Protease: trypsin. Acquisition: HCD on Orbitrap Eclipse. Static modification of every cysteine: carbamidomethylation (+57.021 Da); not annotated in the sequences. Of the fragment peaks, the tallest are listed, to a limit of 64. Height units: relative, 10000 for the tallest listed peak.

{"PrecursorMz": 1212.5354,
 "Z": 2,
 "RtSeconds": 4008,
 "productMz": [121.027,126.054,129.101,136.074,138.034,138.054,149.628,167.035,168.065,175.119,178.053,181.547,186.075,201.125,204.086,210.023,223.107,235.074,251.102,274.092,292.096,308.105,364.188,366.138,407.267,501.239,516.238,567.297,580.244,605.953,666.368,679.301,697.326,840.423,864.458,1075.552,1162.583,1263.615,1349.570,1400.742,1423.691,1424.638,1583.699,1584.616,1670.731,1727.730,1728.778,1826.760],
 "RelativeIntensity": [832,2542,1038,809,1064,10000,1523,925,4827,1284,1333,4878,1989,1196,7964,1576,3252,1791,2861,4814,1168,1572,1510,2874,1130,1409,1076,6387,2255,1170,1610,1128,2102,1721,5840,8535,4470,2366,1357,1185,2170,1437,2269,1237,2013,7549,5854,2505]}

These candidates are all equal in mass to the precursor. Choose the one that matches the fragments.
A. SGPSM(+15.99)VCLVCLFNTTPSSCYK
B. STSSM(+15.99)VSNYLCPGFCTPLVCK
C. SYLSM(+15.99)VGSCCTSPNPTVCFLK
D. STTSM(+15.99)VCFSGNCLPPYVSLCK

(C)

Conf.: 99%
What each peak is: y_3 407.267 | y_4 567.297 | y_5 666.368 | y_7 864.458 | y_9 1075.552 | y_10 1162.583 | y_11 1263.615 | y_12 1423.691 | y_13 1583.699 | y_14 1670.731 | y_15 1727.730 | b_2 251.102 | b_3 364.188 | b_6 697.326 | y_1-H2O 129.101 | b_5-H2O 580.244 | b_6-H2O 679.301 | a_2 223.107 | LS internal 201.125 | SM(+15.99) internal 235.074 | CF internal 308.105 | Imm-Y 136.074